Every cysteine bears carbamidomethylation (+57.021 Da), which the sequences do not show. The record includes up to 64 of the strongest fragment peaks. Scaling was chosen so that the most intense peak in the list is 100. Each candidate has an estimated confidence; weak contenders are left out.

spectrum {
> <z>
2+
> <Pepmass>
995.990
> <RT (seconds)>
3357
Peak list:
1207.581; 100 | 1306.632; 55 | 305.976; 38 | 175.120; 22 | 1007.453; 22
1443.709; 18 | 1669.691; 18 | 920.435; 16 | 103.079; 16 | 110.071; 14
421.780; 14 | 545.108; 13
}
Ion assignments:
| m/z | ion |
|---|---|
| 175.12 | y1 +R |
| 920.44 | y8 |
| 1007.45 | y9 +S |
| 1207.58 | y11 +SL |
| 1306.63 | y12 +V |
| 1443.71 | y13 +H |
| 110.07 | immonium H |
Proposed sequence: ELGFTHVSLSSEAMPMVR
ID confidence: probable, 90%
Modified residues: none
Molecular formula: C86H139N23O27S2
Bond coverage: 6 of 17
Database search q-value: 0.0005

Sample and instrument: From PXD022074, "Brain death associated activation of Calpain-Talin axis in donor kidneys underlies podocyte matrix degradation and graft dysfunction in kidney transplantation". The sample derives from Homo sapiens. Sample conditions: run type: fraction series; material: kidney cortex biopsy, pooled; fraction: gel slice 06. Cleaved with trypsin. These spectra were measured on Q Exactive HF.